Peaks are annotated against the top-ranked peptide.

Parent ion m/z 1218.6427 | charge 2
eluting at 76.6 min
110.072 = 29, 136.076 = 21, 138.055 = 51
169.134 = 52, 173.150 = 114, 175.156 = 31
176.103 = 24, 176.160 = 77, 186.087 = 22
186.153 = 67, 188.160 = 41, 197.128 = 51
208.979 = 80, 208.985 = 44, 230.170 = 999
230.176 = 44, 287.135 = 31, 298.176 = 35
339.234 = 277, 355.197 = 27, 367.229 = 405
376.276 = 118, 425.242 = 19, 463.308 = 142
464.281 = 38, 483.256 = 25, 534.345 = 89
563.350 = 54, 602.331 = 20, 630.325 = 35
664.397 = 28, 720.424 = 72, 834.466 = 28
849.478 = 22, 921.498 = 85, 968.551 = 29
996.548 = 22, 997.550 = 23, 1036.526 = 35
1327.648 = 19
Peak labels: 376.276 y1, 463.308 y2, 534.345 y3, 720.424 y4, 834.466 y5, 921.498 y6, 1036.526 y7, 1327.648 y9, 367.229 b1, 464.281 b2, 563.350 b3, 664.397 b4, 849.478 b6, 996.548 b7, 339.234 a1, 968.551 a7, 169.134 int. PV-CO, 186.087 int. GQ, 197.128 int. PV, 287.135 int. TGQ, 298.176 int. PVT, 355.197 int. PVTG, 483.256 int. PVTGQ, 630.325 int. PVTGQF, 110.072 H immonium, 136.076 Y immonium, 230.170 tag ion, 997.550 b7 M+1
Best candidate: (tmt)-HPVTGQFLYQDSNWASK(tmt) (very high)
Modified residues: a TMT 6/10/11-plex tag on the N-terminus and a TMT 6/10/11-plex tag on K17
Precursor mass error: +2.8 ppm
Matched intensity: 82%
Source protein: Transferrin receptor protein 1 (TFRC, P02786)
Neutral mass: 2435.271 Da
Residues whose order the peaks leave open: G5-Q6, Y9-Q10

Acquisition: organism=Homo sapiens. Conditions of this sample: run type: fraction series; material: cells; fraction: 6. The proteins had been digested by trypsin. Instrument: Q Exactive HF; fragmentation: HCD.